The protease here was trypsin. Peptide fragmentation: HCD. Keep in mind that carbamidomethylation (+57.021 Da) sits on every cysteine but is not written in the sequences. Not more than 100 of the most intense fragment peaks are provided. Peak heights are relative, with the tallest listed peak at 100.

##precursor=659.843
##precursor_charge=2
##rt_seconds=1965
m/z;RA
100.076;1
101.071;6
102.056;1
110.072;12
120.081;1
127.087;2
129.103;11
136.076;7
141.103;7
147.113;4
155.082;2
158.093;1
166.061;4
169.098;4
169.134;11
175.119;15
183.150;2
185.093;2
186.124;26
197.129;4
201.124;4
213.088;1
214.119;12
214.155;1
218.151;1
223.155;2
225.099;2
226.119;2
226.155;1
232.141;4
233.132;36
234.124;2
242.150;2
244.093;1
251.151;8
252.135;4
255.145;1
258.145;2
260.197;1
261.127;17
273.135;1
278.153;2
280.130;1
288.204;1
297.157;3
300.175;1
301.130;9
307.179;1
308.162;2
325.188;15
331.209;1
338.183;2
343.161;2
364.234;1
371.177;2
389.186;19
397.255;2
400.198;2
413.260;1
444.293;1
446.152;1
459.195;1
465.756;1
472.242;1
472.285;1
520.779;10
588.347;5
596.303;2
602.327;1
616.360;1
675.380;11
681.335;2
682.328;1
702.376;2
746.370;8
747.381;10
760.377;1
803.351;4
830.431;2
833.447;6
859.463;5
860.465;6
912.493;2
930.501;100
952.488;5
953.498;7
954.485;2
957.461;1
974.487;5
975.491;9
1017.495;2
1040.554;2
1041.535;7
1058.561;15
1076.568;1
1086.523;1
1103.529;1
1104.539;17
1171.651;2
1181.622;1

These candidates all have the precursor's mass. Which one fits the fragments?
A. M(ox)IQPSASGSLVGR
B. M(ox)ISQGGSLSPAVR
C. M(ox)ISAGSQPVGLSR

Candidate A: M(ox)IQPSASGSLVGR.

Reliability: 0.99
Labelled peaks: {"imm. Q": 101.071, "y1-NH3": 158.093, "y1": 175.119, "internal PS": 185.093, "b2-CH4SO": 197.129, "internal SL": 201.124, "internal IQ-CO": 214.155, "internal QP": 226.119, "y2": 232.141, "a2": 233.132, "internal IQ": 242.150, "internal GSL": 258.145, "b2": 261.127, "b3-CH4SO": 325.188, "y3": 331.209, "b3-H2O": 371.177, "b3": 389.186, "y4": 444.293, "y10²⁺": 465.756, "y11-H2O²⁺": 520.779, "y6": 588.347, "y7": 675.380, "y9": 833.447, "y10-H2O": 912.493, "y10": 930.501, "y11-H2O": 1040.554, "y11-NH3": 1041.535, "y11": 1058.561, "y12": 1171.651}
Apparently also in the isolation window: NVEDLSGGELQR [z=2] - b2 214.119, b3 343.161, y5 602.327, y8 859.463, y9 974.487, y10 1103.529